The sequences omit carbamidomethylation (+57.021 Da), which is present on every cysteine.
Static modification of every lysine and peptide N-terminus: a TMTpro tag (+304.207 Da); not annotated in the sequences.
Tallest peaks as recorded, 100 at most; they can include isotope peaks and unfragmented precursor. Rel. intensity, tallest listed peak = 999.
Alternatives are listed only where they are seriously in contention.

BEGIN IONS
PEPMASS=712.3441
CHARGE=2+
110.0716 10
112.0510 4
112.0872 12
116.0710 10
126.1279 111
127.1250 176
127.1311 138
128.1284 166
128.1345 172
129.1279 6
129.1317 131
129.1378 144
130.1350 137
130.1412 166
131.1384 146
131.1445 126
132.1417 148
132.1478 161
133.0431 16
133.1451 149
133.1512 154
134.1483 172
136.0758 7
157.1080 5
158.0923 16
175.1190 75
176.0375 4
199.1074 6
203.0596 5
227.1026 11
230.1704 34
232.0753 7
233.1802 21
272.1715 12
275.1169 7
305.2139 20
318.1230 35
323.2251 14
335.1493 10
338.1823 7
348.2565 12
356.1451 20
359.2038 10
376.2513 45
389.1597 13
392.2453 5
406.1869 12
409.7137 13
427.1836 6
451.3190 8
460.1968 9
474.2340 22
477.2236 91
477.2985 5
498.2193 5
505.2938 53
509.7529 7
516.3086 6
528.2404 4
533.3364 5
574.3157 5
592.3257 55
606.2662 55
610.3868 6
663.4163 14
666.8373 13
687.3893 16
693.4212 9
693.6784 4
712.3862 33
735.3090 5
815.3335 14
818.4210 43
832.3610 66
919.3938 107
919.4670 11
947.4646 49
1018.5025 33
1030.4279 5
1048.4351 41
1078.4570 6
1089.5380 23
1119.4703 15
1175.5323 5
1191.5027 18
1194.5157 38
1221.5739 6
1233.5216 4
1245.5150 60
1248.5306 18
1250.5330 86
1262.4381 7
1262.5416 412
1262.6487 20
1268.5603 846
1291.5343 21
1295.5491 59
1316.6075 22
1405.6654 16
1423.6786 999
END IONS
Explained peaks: y1 +R at 175.1190, y2 +C at 335.1493, y3 +A at 406.1869, y4 +A at 477.2236, y5 +E at 606.2662, y6 +E at 735.3090, y7 +P at 832.3610, y8 +S at 919.3938, y8++ at 460.1968, y9 +E at 1048.4351, b1 +A at 376.2513, b2 +E at 505.2938, b3 +S at 592.3257, b5 +PE at 818.4210, b6 +E at 947.4646, b7 +A at 1018.5025, b8 +A at 1089.5380, y1-H2O at 157.1080, y1-NH3 at 158.0923, y2-NH3 at 318.1230, y3-NH3 at 389.1597, y7-NH3 at 815.3335, y9-H2O at 1030.4279, b3-H2O at 574.3157, a1 at 348.2565, a2 at 477.2985, a6 at 919.4670, p at 1423.6786, int PEE at 356.1451, int PEEA at 427.1836, int PEEAA at 498.2193, imm R-NH3 at 112.0872, imm C(cam) at 133.0431, whole tag at 305.2139, reporter at 126.1279, reporter at 127.1250, reporter at 127.1311, reporter at 128.1284, reporter at 128.1345, reporter at 129.1279, reporter at 129.1317, reporter at 129.1378, reporter at 130.1350, reporter at 130.1412, reporter at 131.1384, reporter at 131.1445, reporter at 132.1417, reporter at 132.1478, reporter at 133.1451, reporter at 133.1512, reporter at 134.1483
Rank 1: AESPEEAACR
Match probability: 99%
Alternative assignments: none in contention
Chemical formula: C51[13C]7H95N15[15N]2O22S; Monoisotopic mass: 1422.6734 Da; Mass error: +0.2 ppm; Cleavages seen: 9 of 9; Source protein: E3 ubiquitin-protein ligase HUWE1 (HUWE1, A0A9F5J1J0); Residues: 1466-1475; Protein's organism: Python bivittatus; Neutral mass: 1422.674 Da

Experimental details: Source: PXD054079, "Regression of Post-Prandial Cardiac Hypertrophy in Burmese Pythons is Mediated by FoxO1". Source species: Python bivittatus. The sample: material: heart ventricle tissue; mixed: pooled feeding timepoints (TMT multiplex). Protease used: trypsin. Measured on Q Exactive HF-X. Peaks come from MaxQuant's processed lists, in which most multiply charged fragments are given as 1+.